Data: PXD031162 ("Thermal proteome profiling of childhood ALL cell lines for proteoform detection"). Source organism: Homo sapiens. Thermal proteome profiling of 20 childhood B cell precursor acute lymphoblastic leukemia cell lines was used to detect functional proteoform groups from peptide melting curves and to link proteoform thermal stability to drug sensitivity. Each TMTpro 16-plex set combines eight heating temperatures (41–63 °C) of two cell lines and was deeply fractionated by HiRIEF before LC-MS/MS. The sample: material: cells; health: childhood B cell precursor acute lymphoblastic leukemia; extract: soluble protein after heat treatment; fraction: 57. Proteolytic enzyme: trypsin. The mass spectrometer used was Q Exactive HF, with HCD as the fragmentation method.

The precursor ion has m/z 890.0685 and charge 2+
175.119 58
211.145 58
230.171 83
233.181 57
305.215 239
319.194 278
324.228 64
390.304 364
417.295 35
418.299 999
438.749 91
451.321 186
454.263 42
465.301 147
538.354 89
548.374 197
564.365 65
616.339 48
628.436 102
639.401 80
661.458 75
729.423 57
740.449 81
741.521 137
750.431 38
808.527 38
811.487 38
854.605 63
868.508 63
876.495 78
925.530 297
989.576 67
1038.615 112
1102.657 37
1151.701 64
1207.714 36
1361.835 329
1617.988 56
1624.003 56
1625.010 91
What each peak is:
y1	451.321
y2	538.354
y3	639.401
y4	740.449
y5	811.487
y6	868.508
y7	925.530
y8	1038.615
y9	1151.701
y11	1361.835
b1	418.299
b3	628.436
b4	741.521
b5	854.605
y7-H2O²⁺	454.263
a1	390.304
internal PL	211.145
internal PLL	324.228
tag ion	305.215
Plausible peptides:
1. (tmtpro)-IPLLIGGATTSK(tmtpro) - very high, 99%
Mods: a TMTpro tag on the N-terminus and a TMTpro tag on K12 | Monoisotopic mass: 1778.1163 Da | Precursor error: +3.5 ppm | Share of listed intensity explained: 67% | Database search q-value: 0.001 | Neutral mass: 1778.122 Da